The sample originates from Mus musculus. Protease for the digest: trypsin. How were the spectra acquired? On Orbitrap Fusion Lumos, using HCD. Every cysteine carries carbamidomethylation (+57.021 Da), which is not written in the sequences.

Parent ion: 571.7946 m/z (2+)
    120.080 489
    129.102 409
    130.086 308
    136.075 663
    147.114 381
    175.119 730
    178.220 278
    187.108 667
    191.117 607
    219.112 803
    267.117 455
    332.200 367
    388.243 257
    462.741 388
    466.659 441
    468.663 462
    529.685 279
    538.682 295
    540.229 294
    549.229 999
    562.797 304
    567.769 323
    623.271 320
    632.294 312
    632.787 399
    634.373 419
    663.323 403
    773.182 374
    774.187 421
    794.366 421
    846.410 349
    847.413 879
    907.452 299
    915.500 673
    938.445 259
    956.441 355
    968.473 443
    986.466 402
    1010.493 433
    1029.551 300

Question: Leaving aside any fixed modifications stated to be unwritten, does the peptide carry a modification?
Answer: Negative.

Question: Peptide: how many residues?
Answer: The peptide has 9 residues.

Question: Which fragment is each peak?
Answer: 120.080 is imm. F, 136.075 is imm. Y, 175.119 is y1, 191.117 is a2, 219.112 is b2, 332.200 is b3, 388.243 is y3, 462.741 is y7++, 562.797 is precursor-H2O++, 663.323 is y5-NH3, 794.366 is b7-H2O, 907.452 is y7-NH3, 968.473 is b8

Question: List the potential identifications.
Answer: FALMYEGRR
P(correct): 85%

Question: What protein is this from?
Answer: Bifunctional 3'-phosphoadenosine 5'-phosphosulfate synthase 2 (Papss2, O88428), residues 322 to 330 (shared; other genes: 1).